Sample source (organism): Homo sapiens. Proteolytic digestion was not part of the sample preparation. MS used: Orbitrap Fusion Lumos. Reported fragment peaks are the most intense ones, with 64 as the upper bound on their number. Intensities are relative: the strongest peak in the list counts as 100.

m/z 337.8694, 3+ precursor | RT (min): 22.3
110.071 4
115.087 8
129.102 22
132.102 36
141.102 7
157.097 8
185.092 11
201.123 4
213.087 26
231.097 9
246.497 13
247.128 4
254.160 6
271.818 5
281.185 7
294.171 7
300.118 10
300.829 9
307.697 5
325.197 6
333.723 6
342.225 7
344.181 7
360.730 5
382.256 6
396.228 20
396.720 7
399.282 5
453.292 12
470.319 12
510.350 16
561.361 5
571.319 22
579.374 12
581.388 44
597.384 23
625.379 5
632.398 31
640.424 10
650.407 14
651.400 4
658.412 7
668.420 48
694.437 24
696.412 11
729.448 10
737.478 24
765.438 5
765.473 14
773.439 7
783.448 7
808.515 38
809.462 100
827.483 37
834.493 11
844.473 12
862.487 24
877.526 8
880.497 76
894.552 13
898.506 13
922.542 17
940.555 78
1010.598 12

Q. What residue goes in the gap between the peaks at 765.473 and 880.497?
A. A difference of 115.024 is observed; it matches aspartate (D), residue mass 115.027.

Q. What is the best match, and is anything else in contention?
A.
- APRKKSPDL - confident, 99%

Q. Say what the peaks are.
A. 132.102: y1 | 141.102: a2 | 247.128: y2 | 300.118: internal-SPD | 325.197: b3 | 344.181: y3 | 382.256: internal-PRK | 453.292: b4 | 510.350: internal-PRKK | 581.388: b5 | 597.384: internal-PRKKS | 640.424: a6 | 650.407: b6-H2O | 668.420: b6 | 694.437: internal-PRKKSP | 737.478: a7 | 765.473: b7 | 862.487: b8-H2O | 880.497: b8 | 922.542: y8-H2O | 940.555: y8

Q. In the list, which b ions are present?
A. b3, b4, b5, b6, b7 and b8.